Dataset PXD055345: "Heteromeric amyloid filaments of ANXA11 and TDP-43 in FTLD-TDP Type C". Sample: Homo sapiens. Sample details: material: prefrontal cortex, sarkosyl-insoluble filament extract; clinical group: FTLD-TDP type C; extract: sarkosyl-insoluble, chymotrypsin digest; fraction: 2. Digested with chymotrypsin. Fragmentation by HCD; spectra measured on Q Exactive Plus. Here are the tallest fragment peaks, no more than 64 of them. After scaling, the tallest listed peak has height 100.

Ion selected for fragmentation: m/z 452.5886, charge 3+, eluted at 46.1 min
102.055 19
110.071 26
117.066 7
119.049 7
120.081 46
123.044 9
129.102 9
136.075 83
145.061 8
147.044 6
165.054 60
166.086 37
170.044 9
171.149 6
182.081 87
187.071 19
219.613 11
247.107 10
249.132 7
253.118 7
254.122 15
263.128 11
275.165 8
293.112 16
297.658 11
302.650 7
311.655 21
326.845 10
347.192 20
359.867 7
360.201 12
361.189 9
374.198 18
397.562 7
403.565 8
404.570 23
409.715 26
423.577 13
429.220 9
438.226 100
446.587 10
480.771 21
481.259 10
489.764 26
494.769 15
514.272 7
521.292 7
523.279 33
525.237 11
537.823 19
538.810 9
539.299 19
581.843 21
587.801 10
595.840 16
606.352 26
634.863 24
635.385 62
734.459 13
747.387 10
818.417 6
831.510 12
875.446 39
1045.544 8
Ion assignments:
m/z 166.086: y1
m/z 635.385: y5
m/z 734.459: y6
m/z 831.510: y7
m/z 537.823: y9²⁺
m/z 606.352: y10²⁺
m/z 404.570: y10³⁺
m/z 634.863: y11²⁺
m/z 423.577: y11³⁺
m/z 145.061: b2
m/z 219.613: b4²⁺
m/z 263.128: b5²⁺
m/z 311.655: b6²⁺
m/z 361.189: b7²⁺
m/z 489.764: b9²⁺
m/z 539.299: b10²⁺
m/z 595.840: b11²⁺
m/z 302.650: b6-H2O²⁺
m/z 117.066: a2
m/z 254.122: a3
m/z 446.587: parent-H2O³⁺
m/z 110.071: immonium H
m/z 120.081: immonium F
Possible identities:
#1 SGHRSPVTRVIF [99%]
Modifications: none
Mass error: -2.2 ppm
Intensity explained: 37%
Bond coverage: 10 of 11
Protein: Platelet-activating factor acetylhydrolase IB subunit beta (PAFAH1B1, P43034)
Protein positions: 105-116
Organism: Homo sapiens
Residues whose order the peaks leave open: T8-R9
Apparently also in the isolation window: HRLGGPEAGLGEY, charge 3, m/z 452.56; its peaks: y1 182.081, b5 521.292, b7 747.387, b9 875.446, b11 1045.544